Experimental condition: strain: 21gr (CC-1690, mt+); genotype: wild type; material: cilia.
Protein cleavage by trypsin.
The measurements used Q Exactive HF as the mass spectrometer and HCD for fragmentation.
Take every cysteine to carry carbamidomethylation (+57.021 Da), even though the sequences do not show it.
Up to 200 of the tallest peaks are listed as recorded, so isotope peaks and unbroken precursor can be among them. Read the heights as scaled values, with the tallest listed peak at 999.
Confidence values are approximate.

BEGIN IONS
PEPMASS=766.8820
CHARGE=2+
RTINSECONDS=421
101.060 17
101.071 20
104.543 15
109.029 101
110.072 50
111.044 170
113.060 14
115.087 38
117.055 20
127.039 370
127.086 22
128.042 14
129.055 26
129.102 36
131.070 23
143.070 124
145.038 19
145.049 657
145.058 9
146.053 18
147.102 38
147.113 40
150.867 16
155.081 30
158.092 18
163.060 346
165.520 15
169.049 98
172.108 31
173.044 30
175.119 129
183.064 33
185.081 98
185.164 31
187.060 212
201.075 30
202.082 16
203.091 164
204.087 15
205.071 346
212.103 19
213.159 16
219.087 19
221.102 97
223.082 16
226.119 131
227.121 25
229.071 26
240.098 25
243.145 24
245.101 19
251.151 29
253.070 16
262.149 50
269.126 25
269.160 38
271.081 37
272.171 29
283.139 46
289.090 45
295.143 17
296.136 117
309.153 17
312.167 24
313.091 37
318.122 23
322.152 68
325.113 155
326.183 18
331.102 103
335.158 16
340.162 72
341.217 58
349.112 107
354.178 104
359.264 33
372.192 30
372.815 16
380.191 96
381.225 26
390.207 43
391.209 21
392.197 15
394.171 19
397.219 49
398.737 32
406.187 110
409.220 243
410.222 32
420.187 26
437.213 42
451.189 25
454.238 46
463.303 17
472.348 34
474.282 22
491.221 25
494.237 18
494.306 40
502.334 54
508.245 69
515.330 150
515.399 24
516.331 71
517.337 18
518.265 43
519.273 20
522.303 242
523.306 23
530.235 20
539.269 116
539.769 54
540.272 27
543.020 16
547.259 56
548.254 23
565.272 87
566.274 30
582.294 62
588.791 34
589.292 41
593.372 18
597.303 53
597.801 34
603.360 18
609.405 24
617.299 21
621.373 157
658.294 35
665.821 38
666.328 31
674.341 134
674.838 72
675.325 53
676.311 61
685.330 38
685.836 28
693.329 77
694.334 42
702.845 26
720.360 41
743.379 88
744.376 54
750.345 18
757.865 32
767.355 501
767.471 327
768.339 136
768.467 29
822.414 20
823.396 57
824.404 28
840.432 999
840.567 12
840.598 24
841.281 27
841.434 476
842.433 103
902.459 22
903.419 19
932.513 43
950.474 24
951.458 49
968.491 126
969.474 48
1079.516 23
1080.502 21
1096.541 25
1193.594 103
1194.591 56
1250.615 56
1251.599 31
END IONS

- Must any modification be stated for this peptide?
  Nope.

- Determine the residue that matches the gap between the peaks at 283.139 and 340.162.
  Taking the difference yields 57.023, in agreement with glycine (G), residue mass 57.021.

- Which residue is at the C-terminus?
  It is arginine (R).

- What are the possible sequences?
  AGGPGPQQPPQQQSR
ID confidence: confident

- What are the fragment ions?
  175.119	y1
262.149	y2
390.207	y3
518.265	y4
743.379	y6
840.432	y7
968.491	y8
1096.541	y9
1193.594	y10
597.303	y10^2
1250.615	y11
674.341	y12^2
702.845	y13^2
283.139	b4
340.162	b5
437.213	b6
565.272	b7
693.329	b8
372.192	y3-18
822.414	y7-18
823.396	y7-17
950.474	y8-18
951.458	y8-17
1079.516	y9-17
588.791	y10-17^2
617.299	y11-17^2
665.821	y12-17^2
322.152	b5-18
547.259	b7-18
548.254	b7-17
675.325	b8-18
676.311	b8-17
101.071	a2
158.092	a3
312.167	a5
409.220	a6
757.865	precursor-18^2
212.103	int GGP
309.153	int GPGP
354.178	int PQQ
380.191	int PGPQ
391.209	y3 isotope
410.222	a6 isotope
519.273	y4 isotope
566.274	b7 isotope
589.292	y10-17^2 isotope
597.801	y10^2 isotope
666.328	y12-17^2 isotope
674.838	y12^2 isotope
694.334	b8 isotope
744.376	y6 isotope
824.404	y7-17 isotope
1194.591	y10 isotope

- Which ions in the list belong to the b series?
  b4, b5, b6, b7 and b8.